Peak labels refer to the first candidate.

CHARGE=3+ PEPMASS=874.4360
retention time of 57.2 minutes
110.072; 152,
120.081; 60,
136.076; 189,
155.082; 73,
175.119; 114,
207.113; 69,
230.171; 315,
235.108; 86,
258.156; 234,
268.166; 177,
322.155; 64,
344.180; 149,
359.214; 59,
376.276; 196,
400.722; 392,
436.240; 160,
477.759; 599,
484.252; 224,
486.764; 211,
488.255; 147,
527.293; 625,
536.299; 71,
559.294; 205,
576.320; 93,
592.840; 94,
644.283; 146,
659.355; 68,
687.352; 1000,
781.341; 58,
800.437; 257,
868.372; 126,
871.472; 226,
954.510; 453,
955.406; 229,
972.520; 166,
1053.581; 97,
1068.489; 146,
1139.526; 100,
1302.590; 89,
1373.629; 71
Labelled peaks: 110.072 = imm(H) | 136.076 = imm(Y) | 175.119 = y1 | 230.171 = intact tag | 258.156 = y2-CH4SO | 322.155 = y2 | 359.214 = b1 | 484.252 = y4-CH4SO | 488.255 = b2 | 559.294 = b3 | 644.283 = y5-CH4SO | 659.355 = a4 | 687.352 = b4 | 781.341 = y6-CH4SO | 800.437 = b5 | 868.372 = y7-CH4SO | 871.472 = b6 | 954.510 = b7-H2O | 955.406 = y8-CH4SO | 972.520 = b7 | 1053.581 = b8-H2O | 1068.489 = y9-CH4SO | 1139.526 = y10-CH4SO | 1302.590 = y11-CH4SO | 1373.629 = y12-CH4SO
Call: [TMT6plex]-EEAQLATVLAYALSSHC[Carbamidomethyl]PEM[Oxidation]R [90%]
Mods: a TMT 6/10/11-plex tag on the N-terminus, carbamidomethylation on C17 and oxidation on M20
Chemical formula: C109[13C]4H182N29[15N]O37S2
Explained intensity: 62%
Bond coverage: 9 of 20
Taxon: Mus musculus
Measured neutral mass: 2620.286 Da
Residues whose order the peaks leave open: V8-E19

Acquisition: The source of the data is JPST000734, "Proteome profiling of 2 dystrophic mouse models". Sample source (organism): Mus musculus. Muscle cryosections lysed in SDS, filter-aided digestion with trypsin, TMT10plex labelling, IPG-IEF pH 3.7-4.9 peptide fractionation; nanoLC C18 with DMSO/formic acid gradient, Q Exactive data-dependent top-5 HCD. Sample details: strain: C57BL/6 background; material: tibialis anterior muscle; health: mixed: healthy and Duchenne muscular dystrophy models; time: 16 weeks of age; multiplexed genotypes: wild type, mdx, mdx52 (3 mice each); fraction: IEF fraction 59. The protein sample was treated with trypsin for digestion. Measured on Q Exactive (HCD).